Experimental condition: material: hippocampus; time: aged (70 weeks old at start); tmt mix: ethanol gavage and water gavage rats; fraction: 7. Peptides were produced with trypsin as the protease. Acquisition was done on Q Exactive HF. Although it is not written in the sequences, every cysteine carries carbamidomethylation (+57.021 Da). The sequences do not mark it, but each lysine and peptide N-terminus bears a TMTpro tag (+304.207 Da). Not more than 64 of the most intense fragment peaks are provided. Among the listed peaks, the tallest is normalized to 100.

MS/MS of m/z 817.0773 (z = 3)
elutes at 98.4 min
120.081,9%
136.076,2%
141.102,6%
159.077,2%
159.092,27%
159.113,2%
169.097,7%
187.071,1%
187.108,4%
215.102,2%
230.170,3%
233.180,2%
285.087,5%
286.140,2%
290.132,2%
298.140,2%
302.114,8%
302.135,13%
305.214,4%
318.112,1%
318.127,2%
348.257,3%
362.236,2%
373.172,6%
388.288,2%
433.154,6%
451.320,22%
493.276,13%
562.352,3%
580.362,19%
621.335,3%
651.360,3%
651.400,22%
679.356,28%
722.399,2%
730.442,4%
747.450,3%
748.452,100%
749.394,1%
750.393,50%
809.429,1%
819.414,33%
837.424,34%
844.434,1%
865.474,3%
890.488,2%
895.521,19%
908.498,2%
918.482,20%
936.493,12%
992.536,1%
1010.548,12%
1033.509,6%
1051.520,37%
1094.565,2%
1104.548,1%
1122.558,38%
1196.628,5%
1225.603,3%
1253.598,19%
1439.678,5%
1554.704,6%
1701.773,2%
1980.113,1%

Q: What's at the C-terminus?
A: Lysine, written K.

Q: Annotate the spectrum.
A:
ion	m/z
y1 +K	451.320
y2 +E	580.362
y3 +A	651.400
y4 +P	748.452
y5 +F	895.521
y6 +D	1010.548
y7 +W	1196.628
b1 +G	362.236
b2 +M	493.276
b3 +W	679.356
b4 +A	750.393
b5 +S	837.424
b6 +V	936.493
b7 +D	1051.520
b8 +A	1122.558
b9 +M	1253.598
b10 +W	1439.678
b11 +D	1554.704
b12 +F	1701.773
y2-H2O	562.352
y4-H2O	730.442
y6-H2O	992.536
b5-H2O	819.414
b6-H2O	918.482
b7-H2O	1033.509
b8-H2O	1104.548
a3	651.360
a4	722.399
a5	809.429
a6	908.498
a8	1094.565
a9	1225.603
PA-CO internal	141.102
AS internal	159.077
SV-CO internal	159.113
PA internal	169.097
DA internal	187.071
SV internal	187.108
VD internal	215.102
VDA internal	286.140
MW-CO internal	290.132
PAE internal	298.140
WD internal	302.114
SVD internal	302.135
DAM internal	318.112
MW internal	318.127
ASVD internal	373.172
MWD internal	433.154
imm. F	120.081
imm. W	159.092
tag ion	305.214

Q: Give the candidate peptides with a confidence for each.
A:
1. GMWASVDAMWDFPAEK - 99%